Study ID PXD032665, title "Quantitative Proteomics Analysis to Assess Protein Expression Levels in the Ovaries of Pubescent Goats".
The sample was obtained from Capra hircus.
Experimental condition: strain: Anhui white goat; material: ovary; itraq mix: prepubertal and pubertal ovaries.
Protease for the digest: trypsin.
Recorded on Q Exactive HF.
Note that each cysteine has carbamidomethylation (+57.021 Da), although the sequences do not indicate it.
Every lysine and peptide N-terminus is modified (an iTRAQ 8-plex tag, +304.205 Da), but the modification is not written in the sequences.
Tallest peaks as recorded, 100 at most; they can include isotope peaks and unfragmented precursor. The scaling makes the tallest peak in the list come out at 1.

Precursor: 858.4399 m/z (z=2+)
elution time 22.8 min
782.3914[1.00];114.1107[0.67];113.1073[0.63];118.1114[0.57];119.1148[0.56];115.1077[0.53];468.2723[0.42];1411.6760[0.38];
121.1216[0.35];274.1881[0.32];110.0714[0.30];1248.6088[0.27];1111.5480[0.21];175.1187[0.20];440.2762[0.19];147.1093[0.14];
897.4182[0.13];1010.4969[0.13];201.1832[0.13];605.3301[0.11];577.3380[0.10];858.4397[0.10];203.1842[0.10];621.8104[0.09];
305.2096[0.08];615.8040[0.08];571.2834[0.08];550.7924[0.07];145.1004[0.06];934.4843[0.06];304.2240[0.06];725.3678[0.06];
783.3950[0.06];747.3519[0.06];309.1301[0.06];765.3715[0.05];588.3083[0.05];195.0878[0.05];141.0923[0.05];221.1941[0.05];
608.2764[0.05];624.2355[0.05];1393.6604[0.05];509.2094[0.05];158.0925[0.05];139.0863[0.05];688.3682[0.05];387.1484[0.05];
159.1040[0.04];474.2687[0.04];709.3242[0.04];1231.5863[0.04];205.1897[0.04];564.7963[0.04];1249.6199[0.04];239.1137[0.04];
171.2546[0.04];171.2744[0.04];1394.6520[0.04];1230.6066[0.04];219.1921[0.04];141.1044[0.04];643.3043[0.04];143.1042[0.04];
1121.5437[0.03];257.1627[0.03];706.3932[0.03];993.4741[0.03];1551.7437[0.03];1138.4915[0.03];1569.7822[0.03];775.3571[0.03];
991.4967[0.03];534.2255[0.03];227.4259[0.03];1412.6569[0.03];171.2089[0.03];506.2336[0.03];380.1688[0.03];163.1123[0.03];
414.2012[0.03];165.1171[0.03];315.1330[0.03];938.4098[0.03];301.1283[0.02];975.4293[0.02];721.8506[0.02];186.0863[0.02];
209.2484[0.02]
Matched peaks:
110.0714	imm(H)
113.1073	tag reporter
114.1107	tag reporter
115.1077	tag reporter
118.1114	tag reporter
119.1148	tag reporter
121.1216	tag reporter
158.0925	y(1)-NH3
175.1187	y(1)
186.0863	internal-NA
195.0878	internal-GH
239.1137	internal-HT
257.1627	y(2)-NH3
274.1881	y(2)
305.2096	whole tag
309.1301	internal-GHN
380.1688	internal-GHNA
440.2762	a(1)
468.2723	b(1)
474.2687	y(4)
564.7963	b(7)^2+
571.2834	y(5)-NH3
577.3380	a(2)
588.3083	y(5)
605.3301	b(2)
615.8040	y(11)-H2O^2+
621.8104	b(8)^2+
688.3682	b(3)-H2O
706.3932	b(3)
721.8506	b(10)^2+
725.3678	y(6)
765.3715	y(7)-NH3
782.3914	y(7)
783.3950	y(7) M+1
858.4397	precursor^2+
897.4182	y(8)
934.4843	b(5)
991.4967	b(6)
993.4741	y(9)-NH3
1010.4969	y(9)
1111.5480	y(10)
1230.6066	y(11)-H2O
1231.5863	y(11)-NH3
1248.6088	y(11)
1249.6199	y(11) M+1
Candidate peptides:
1. YHTIN[+0.9840]GHNAEVR | 99%
Elemental formula: C67[13C]7H114N23[15N]O23
Matched intensity: 78%
Backbone bonds with an ion: 10 of 11
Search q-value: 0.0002
Residues whose order the peaks leave open: A9-E10